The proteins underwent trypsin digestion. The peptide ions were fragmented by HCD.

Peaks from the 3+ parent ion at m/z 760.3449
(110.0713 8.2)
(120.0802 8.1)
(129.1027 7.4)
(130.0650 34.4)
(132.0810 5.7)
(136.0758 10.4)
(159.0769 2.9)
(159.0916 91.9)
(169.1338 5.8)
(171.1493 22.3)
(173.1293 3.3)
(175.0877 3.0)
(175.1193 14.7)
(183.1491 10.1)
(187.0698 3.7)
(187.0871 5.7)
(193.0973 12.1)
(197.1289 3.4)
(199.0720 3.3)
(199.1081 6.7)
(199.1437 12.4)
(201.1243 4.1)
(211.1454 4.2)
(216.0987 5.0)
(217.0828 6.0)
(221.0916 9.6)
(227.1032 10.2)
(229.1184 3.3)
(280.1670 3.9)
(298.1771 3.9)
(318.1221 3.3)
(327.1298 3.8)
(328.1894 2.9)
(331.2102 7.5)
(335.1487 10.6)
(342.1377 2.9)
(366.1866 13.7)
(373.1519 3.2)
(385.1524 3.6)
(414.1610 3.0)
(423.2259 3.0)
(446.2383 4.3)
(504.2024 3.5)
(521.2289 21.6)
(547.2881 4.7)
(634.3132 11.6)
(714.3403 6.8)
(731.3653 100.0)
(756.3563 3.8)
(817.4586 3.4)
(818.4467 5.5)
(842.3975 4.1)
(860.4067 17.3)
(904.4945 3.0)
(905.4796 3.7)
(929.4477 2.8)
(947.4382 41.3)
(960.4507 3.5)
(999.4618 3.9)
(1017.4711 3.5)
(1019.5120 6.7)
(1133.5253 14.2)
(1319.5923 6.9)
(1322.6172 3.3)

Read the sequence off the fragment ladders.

The neutral mass of the precursor (m/z 760.3449, 3+) is 2278.013 Da.

y ions: C-terminus first, starting mass water plus a proton (19.018):
y1 175.1193: +156.1015 = R
y2 335.1487: +160.0294 = C(+57.02)
y3 521.2289: +186.0802 = W
y4 634.3132: +113.0843 = L/I
y5 731.3653: +97.0521 = P
y6 860.4067: +129.0414 = E
y7 947.4382: +87.0315 = S
y8 1133.5253: +186.0871 = W
y(n) 1319.5923: +186.0670 = a gap that fits W, or A + D, or E + G (order open)
Beyond the last y ion, up to the whole peptide (MH+): 959.43 = an open gap

b-ion series, N-terminus onward, starting at 1.007 (a proton):
b2 199.1437: +198.1364 = perhaps V + V
b3 328.1894: +129.0457 = E
b(n) 960.4507: +632.2613 = an open gap
b(n) 1017.4711: +57.0204 = G

Given the precursor mass, the b ion at 1017.4711 and the y ion at 1133.5253 break bonds that are 129.03 apart: E

Sequence with mass gaps: {198.1364}E{632.2613}GEWSEPLWC[+57.0215]R. Each L may be isoleucine.

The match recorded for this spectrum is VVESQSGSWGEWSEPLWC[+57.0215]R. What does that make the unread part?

198.1364: VV, 198.137 by calculation
632.2613: SQSGSW, 632.255 by calculation
Calculated mass 2278.011 Da; observed 2278.013 Da.

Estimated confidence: confident
Fragment matches:
159.0769  int. GE-CO
159.0916  imm. W
171.1493  a(2)
175.1193  y(1)
183.1491  int. PL-CO
187.0698  int. GE
199.0720  int. ES-H2O
199.1081  int. EP-CO
199.1437  b(2)
201.1243  int. VE-CO
211.1454  int. PL
216.0987  int. SQ
217.0828  int. ES
227.1032  int. EP
229.1184  int. VE
318.1221  y(2)-NH3
328.1894  b(3)
335.1487  y(2)
366.1866  y(5)++
373.1519  int. WGE
504.2024  y(3)-NH3
521.2289  y(3)
634.3132  y(4)
714.3403  y(5)-NH3
731.3653  y(5)
756.3563  b(8)-H2O
842.3975  y(6)-H2O
860.4067  y(6)
947.4382  y(7)
960.4507  b(9)
999.4618  b(10)-H2O
1017.4711  b(10)
1133.5253  y(8)
1319.5923  y(10)